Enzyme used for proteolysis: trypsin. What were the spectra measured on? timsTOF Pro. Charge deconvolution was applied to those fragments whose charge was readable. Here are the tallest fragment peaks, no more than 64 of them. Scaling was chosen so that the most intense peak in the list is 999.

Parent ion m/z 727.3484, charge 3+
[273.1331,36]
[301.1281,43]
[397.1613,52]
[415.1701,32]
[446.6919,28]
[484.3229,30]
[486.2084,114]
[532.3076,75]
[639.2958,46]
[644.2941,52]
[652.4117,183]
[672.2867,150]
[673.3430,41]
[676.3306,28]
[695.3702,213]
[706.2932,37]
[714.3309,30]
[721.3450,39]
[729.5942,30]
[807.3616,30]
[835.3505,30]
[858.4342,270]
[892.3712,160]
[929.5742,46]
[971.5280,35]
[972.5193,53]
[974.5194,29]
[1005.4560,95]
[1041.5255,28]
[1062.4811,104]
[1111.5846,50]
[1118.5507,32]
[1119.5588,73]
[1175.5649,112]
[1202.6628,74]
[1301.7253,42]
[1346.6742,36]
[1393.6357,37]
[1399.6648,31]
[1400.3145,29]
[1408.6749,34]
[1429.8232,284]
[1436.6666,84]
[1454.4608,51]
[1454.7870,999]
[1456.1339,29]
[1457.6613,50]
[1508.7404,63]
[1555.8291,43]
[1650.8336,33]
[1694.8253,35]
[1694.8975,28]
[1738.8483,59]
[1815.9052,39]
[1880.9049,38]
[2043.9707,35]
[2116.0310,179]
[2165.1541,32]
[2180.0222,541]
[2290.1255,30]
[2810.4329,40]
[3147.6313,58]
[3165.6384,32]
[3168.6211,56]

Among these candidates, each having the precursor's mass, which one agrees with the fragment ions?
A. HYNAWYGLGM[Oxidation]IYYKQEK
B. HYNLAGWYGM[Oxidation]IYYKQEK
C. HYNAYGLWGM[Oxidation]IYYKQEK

Answer A: HYNAWYGLGM[Oxidation]IYYKQEK. Series b and y, matched ions: 17 for A, 10 for B and 13 for C.

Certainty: confident, 99%
Assigned peaks:
- 273.1331: a2
- 301.1281: b2
- 397.1613: b3-H2O
- 415.1701: b3
- 446.6919: b7++
- 486.2084: b4
- 532.3076: y4
- 644.2941: a5
- 672.2867: b5
- 673.3430: y11++
- 695.3702: y5
- 721.3450: precursor-H2O+++
- 835.3505: b6
- 858.4342: y6
- 892.3712: b7
- 1005.4560: b8
- 1062.4811: b9
- 1118.5507: y8
- 1175.5649: y9
- 1508.7404: y12
- 1694.8253: y13
- 1815.9052: y15-CH4SO
- 2180.0222: precursor